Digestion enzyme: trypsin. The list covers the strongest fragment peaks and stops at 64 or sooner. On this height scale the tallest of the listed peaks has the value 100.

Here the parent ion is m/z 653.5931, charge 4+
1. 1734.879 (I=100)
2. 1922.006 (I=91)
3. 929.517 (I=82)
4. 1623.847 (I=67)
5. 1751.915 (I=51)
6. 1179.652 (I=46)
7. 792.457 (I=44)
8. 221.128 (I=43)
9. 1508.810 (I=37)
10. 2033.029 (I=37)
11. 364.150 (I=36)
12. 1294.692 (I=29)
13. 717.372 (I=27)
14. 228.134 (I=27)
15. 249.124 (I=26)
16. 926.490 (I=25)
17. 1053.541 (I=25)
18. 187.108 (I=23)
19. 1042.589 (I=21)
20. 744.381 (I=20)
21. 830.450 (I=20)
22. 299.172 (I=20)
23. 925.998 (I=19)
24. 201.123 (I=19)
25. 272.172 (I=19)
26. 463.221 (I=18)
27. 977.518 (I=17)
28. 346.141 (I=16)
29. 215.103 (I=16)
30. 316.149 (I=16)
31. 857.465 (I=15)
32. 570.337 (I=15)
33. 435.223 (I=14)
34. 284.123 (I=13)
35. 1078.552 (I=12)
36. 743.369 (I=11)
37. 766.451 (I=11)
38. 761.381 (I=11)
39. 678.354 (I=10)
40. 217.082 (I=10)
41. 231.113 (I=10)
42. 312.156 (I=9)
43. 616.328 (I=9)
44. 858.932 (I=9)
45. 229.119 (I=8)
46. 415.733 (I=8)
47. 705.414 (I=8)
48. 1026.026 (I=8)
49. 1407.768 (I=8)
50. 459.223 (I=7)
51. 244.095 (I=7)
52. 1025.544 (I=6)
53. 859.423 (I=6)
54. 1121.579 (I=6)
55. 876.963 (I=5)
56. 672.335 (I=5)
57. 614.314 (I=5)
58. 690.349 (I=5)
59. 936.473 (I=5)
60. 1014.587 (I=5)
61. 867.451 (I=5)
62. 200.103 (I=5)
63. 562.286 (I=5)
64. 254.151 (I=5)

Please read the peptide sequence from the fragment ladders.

A precursor at m/z 653.5931 with charge 4+ means a neutral mass of 2610.343 Da.

y ions, from the C-terminus, starting at water plus a proton (19.018):
y ion 705.414: +686.396 = unidentified residues
y ion 792.457: +87.043 = S
y ion 929.517: +137.060 = H
y ion 1042.589: +113.072 = L/I
y ion 1179.652: +137.063 = H
y ion 1294.692: +115.040 = D
y ion 1407.768: +113.076 = L/I
y ion 1508.810: +101.042 = T
y ion 1623.847: +115.037 = D
y ion 1751.915: +128.068 = Q
y ion 1922.006: +170.091 = a gap, perhaps A + V, or G + L/I
End of the y ladder to MH+: 689.34 = unidentified residues

b series, reading in from the N-terminus, initial value a proton (1.007):
b2 249.124: +248.117 = a gap, perhaps F + T
b3 364.150: +115.026 = D
b4 463.221: +99.071 = V
b5 562.286: +99.065 = V
b6 690.349: +128.063 = Q
b7 761.381: +71.032 = A

From b 761.381, y 1751.915 and the neutral mass: 99.06 = V

Combined: <248.117>DVVQAVQDTLDHLHS<686.396>. These steps give only the mass of each gap. Each L may be isoleucine.

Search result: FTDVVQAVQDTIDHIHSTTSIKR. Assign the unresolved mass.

248.117 Da is FT, whose residues add up to 248.116.
686.396 Da is TTSIKR, whose residues add up to 686.408.
Its calculated mass is 2610.340 Da, and the precursor gives 2610.343.

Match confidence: high
Peak assignments: {"187.11": "internal-DV-CO", "200.10": "internal-QA", "201.12": "internal-SI", "215.10": "internal-DV", "217.08": "internal-TD", "221.13": "a2", "228.13": "internal-VQ", "229.12": "internal-ID", "231.11": "b2-H2O", "244.10": "internal-QD", "249.12": "b2", "299.17": "internal-VQA", "316.15": "internal-TDV", "346.14": "b3-H2O", "364.15": "b3", "435.22": "a4", "463.22": "b4", "562.29": "b5", "672.34": "b6-H2O", "690.35": "b6", "705.41": "y6", "743.37": "b7-H2O", "761.38": "b7", "792.46": "y7", "867.45": "y15-H2O++", "926.00": "y16++", "929.52": "y8", "1025.54": "y18++", "1042.59": "y9", "1179.65": "y10", "1294.69": "y11", "1407.77": "y12", "1508.81": "y13", "1623.85": "y14", "1734.88": "y15-NH3", "1751.92": "y15", "1922.01": "y17", "2033.03": "y18-NH3"}